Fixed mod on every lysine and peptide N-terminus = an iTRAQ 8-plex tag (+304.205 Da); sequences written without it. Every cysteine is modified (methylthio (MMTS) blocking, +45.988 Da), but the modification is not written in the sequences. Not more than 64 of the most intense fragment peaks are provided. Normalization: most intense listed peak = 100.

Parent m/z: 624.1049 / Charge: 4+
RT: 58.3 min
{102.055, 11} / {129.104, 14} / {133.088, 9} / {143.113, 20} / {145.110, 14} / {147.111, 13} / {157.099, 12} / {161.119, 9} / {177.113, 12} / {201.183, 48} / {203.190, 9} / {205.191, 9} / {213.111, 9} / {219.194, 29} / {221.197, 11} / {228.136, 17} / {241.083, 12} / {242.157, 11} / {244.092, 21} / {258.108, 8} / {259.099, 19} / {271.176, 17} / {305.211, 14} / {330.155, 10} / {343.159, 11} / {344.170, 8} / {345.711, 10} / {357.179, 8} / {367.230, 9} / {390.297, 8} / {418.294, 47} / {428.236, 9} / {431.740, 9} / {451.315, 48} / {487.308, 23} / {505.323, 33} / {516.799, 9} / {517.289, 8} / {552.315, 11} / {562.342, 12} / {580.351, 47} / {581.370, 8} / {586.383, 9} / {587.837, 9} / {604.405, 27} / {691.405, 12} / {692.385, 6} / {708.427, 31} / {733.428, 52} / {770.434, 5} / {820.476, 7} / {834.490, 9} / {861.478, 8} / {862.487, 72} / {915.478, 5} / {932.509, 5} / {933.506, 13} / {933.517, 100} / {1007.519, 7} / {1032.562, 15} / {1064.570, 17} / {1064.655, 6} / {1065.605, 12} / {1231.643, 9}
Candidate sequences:
1. LSVEEAVAAGVVGGEIQEK, probability 0.99
Chemical formula: C95[13C]14H185N27[15N]2O36; Calculated monoisotopic mass: 2492.3947 Da; Precursor mass error: -1.7 ppm; Explained intensity: 57%; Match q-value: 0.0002; Organism: Homo sapiens
Peak identities:
933.517,b6
862.487,b5
733.428,b4
451.315,y1
580.351,y2
418.294,b1
505.323,b2
708.427,y3
604.405,b3
487.308,b2-H2O
244.092,int. GGE
1064.570,y7
1032.562,b7
305.211,tag ion
562.342,y2-H2O
691.405,y3-NH3
343.159,int. VGGE
102.055,imm E
345.711,y3-H2O(2+)
586.383,b3-H2O
258.108,int. QE
390.297,a1

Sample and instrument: Sample organism: Homo sapiens. Experimental condition: strain: Calu-3; material: cells. enzyme=trypsin. Which instrument? TripleTOF 5600.